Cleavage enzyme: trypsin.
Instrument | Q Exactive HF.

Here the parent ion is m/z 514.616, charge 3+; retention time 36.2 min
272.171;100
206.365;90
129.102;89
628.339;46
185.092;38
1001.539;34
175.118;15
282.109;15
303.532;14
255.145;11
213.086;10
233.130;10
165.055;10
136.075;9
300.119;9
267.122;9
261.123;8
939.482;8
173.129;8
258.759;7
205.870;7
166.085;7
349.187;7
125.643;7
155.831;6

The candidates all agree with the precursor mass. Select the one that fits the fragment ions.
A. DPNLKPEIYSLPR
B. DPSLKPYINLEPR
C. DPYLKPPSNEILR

B
Matched b and y ions per candidate: 3 for A, 6 for B and 2 for C.

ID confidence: high
Assignments:
y_1 175.118
y_2 272.171
y_5 628.339
y_8 1001.539
b_2 213.086
b_3 300.119
y_2-NH3 255.145
b_3-H2O 282.109
a_2 185.092
internal PY-CO 233.130
internal PY 261.123
Imm-Y 136.075